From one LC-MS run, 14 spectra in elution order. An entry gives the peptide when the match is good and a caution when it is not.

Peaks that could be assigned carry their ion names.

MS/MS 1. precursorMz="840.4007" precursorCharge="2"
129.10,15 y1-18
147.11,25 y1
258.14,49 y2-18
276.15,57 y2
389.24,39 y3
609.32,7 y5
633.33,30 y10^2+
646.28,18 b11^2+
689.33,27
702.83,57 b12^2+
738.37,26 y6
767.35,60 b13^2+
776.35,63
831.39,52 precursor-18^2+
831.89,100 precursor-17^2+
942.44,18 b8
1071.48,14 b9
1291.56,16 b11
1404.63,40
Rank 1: ANNDQKRDEGYIEK - 90%
Formula: C69H110N22O27
Precursor mass error: -2.5 ppm
Protein's organism: Pseudomonas putida
Observed mass: 1678.787 Da
Order taken from the database: A1-D4, Q5-D8, G10-Y11

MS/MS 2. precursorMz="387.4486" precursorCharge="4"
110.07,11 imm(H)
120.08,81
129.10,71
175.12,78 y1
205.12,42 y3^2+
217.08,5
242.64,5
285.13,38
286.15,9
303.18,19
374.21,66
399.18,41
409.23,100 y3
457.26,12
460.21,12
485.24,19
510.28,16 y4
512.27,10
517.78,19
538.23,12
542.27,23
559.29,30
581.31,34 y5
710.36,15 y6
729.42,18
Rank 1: VNSHAQISEATPHR - 90%
Formula: C64H103N23O22
Precursor mass error: +0.3 ppm
Protein's organism: Pseudomonas putida
Observed mass: 1545.765 Da
Order taken from the database: V1-S8, P12-H13

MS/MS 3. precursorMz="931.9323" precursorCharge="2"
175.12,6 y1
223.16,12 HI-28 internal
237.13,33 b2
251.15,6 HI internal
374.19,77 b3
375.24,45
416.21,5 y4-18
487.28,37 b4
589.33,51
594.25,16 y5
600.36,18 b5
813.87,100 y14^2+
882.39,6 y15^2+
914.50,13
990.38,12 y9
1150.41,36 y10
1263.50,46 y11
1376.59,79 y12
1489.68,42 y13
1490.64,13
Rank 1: VHHIIIC[Carbamidomethyl]GHSDC[Carbamidomethyl]GAMR - 99%
Formula: C76H123N27O22S3
Precursor mass error: +0.1 ppm
Protein's organism: Pseudomonas putida
Observed mass: 1861.850 Da
Order taken from the database: G8-D11, C12-M15

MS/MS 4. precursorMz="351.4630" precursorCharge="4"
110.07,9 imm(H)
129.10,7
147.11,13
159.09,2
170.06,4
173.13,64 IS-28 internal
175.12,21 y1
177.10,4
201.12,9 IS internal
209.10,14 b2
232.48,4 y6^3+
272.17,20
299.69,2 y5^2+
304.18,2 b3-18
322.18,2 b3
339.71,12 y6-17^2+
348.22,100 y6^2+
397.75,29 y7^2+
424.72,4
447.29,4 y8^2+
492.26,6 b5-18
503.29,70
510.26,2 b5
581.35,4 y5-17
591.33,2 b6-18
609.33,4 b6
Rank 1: HAISTVVPARPVR - 99%
Formula: C62H107N21O16
Precursor mass error: +1.7 ppm
Protein's organism: Pseudomonas putida
Observed mass: 1401.823 Da
Order taken from the database: H1-A2, S4-T5, A9-V12

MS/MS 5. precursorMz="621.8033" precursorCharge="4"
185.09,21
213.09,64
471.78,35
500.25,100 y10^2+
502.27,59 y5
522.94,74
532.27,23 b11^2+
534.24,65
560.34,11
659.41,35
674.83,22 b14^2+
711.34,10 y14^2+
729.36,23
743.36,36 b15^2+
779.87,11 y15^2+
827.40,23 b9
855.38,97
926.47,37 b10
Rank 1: RGEVDAGAAVHIGDHPGDDIAGAQR - 90%
Formula: C102H162N36O37
Precursor mass error: -2.4 ppm
Protein's organism: Pseudomonas putida
Observed mass: 2483.184 Da
Order taken from the database: R1-A9, I12-D14, P16-I20, A21-R25

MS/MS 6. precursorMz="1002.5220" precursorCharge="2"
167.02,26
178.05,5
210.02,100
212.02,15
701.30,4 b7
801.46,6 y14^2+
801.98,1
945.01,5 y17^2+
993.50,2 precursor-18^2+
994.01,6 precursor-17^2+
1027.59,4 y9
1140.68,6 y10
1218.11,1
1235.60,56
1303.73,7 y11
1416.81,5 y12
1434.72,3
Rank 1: DGDDGKLYIVQARPETVK - 90%
Formula: C87H142N24O30
Precursor mass error: -1.5 ppm
Protein's organism: Pseudomonas putida
Observed mass: 2003.029 Da
Order taken from the database: G2-D4, G5-K6, V10-K18

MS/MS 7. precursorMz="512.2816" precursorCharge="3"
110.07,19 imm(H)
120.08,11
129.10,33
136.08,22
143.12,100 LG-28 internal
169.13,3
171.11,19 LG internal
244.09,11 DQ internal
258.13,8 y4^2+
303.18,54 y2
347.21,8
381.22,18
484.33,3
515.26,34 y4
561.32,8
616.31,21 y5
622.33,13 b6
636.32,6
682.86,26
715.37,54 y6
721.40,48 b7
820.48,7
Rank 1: SLHLGNVVVTPDQR - 90%
Formula: C66H111N21O21
Precursor mass error: -2.2 ppm
Protein's organism: Pseudomonas putida
Observed mass: 1533.823 Da
Order taken from the database: S1-N6, P11-D12, Q13-R14

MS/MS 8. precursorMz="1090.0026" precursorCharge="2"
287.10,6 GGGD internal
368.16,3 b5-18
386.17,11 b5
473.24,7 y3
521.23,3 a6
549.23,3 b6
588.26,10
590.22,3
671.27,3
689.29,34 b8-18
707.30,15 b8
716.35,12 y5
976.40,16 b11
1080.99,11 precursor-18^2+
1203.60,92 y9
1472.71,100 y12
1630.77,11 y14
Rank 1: VGGGDYGTPGDPNYIKDYYK - 90%
Formula: C99H139N23O33
Precursor mass error: +0.0 ppm
Protein's organism: Pseudomonas putida
Observed mass: 2177.991 Da
Order taken from the database: V1-D5, G7-T8, P9-D11, P12-I15, K16-D17, Y18-K20

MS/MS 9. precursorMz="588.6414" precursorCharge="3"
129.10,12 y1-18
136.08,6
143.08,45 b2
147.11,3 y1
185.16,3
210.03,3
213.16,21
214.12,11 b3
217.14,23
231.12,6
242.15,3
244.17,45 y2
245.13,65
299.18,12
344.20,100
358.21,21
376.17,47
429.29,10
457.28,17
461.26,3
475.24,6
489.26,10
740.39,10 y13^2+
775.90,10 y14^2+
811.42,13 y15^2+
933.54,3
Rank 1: AAAADIQAHLEQVAMPK - 90%
Formula: C76H126N22O24S
Precursor mass error: -0.7 ppm
Protein's organism: Pseudomonas putida
Observed mass: 1762.902 Da
Order taken from the database: D5-M15

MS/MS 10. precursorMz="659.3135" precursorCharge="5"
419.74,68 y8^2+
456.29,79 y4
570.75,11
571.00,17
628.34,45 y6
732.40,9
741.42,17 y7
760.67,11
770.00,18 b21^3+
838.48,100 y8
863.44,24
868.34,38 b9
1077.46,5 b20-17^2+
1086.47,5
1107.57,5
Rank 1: AGPHSTSDDPSKYRPADDWSHFPLGDPIAR - 60%
Observed mass: 3291.531 Da

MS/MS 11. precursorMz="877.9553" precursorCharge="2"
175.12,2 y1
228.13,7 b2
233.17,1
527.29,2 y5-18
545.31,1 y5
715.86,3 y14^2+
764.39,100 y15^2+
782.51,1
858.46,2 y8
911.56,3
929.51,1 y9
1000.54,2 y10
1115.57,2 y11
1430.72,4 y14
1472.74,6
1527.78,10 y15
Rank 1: VQPPFADAAALEAEVAR - 99%
Formula: C78H123N21O25
Precursor mass error: -2.2 ppm
Protein's organism: Pseudomonas putida
Observed mass: 1753.896 Da
Order taken from the database: V1-Q2, P4-A6, A10-E12, A13-A16

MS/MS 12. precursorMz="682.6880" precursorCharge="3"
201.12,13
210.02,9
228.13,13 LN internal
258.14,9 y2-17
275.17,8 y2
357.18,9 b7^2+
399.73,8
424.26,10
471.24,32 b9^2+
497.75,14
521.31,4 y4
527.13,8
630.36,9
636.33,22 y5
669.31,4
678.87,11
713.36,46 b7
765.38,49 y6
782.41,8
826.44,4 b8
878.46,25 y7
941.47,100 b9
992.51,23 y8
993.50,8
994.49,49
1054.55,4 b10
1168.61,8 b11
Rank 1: LGRGVDDLDLNLEDFVQK - 99%
Formula: C89H144N24O31
Precursor mass error: -0.4 ppm
Protein's organism: Pseudomonas putida
Observed mass: 2045.042 Da
Order taken from the database: L1-D7, F15-V16, Q17-K18

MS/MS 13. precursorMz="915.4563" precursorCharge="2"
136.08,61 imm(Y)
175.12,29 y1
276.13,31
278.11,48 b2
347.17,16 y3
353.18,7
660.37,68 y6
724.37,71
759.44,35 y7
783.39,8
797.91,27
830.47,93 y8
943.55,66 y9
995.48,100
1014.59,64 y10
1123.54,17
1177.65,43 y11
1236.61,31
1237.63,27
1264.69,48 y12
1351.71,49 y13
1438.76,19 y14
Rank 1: YNNSSSYALAVSLLGDR - 99%
Formula: C79H124N22O28
Precursor mass error: +1.4 ppm
Protein's organism: Pseudomonas putida
Observed mass: 1828.898 Da
Order taken from the database: Y1-N2, S12-L14, G15-D16

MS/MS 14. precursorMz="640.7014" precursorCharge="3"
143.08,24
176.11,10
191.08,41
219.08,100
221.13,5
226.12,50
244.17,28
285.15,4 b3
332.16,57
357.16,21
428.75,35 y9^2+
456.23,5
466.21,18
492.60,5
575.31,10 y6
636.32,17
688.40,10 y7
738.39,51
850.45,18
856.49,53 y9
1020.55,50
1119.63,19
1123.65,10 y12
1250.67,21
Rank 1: GLNLASQLPGLPALAAASQK - 90%
Formula: C85H146N24O26
Precursor mass error: -0.9 ppm
Protein's organism: Pseudomonas putida
Observed mass: 1919.082 Da
Order taken from the database: G1-N3, L4-L8, P9-L11, P12-A13, A15-K20

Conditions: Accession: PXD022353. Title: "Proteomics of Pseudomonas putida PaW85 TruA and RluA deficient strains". Sample from Pseudomonas putida KT2440. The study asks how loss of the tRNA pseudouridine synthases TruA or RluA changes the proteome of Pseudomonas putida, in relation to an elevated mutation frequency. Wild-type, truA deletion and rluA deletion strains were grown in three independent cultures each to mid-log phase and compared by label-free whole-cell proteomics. Conditions of this sample: strain: PaW85 (KT2440 isogenic); material: whole cells; genotype: truA deletion; medium: M9 glucose + casamino acids; time: mid-log phase. The proteins were cleaved with trypsin. The mass spectrometer used for acquisition was LTQ Orbitrap XL.